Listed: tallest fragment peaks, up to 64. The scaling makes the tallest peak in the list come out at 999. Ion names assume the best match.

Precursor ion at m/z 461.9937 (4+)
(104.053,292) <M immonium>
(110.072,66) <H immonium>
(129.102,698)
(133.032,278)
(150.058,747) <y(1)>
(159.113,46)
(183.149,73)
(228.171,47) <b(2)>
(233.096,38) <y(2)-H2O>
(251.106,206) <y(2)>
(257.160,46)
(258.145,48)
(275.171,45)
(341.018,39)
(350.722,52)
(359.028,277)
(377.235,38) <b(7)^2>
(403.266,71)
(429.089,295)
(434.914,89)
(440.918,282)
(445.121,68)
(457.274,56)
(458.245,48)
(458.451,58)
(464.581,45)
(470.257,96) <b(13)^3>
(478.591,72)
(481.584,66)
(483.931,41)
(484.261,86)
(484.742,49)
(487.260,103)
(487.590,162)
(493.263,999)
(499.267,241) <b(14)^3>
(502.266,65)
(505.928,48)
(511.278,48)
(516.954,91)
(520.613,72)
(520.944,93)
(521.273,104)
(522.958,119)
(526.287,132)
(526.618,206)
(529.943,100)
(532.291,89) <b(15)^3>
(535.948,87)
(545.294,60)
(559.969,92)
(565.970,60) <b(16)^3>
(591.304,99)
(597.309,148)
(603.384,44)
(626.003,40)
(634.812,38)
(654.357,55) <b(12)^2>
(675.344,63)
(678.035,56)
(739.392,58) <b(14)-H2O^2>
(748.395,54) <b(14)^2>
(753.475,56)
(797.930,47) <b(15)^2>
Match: KVKGPKDSKDSHTSVTM
Est. probability: 90%
Close rivals: none in contention
Elemental formula: C77H133N23O27S
Monoisotopic mass: 1843.9462 Da
Precursor mass error: -0.3 ppm
Matched intensity: 26%
Observed mass: 1843.946 Da
Termini: one end was not made by the enzyme
Stretches of unproven order: K1-V2, K3-D7, S8-H12

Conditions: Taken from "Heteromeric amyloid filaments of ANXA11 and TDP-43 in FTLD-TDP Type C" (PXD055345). Material from Homo sapiens was analysed. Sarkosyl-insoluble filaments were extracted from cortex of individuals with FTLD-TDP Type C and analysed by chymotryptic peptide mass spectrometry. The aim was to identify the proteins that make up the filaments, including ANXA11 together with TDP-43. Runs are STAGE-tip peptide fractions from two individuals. Experimental condition: material: prefrontal cortex, sarkosyl-insoluble filament extract; clinical group: FTLD-TDP type C; extract: sarkosyl-insoluble, chymotrypsin digest; fraction: 4. The peptides come from proteins digested with chymotrypsin. Precursors were fragmented using HCD; instrument: Q Exactive Plus.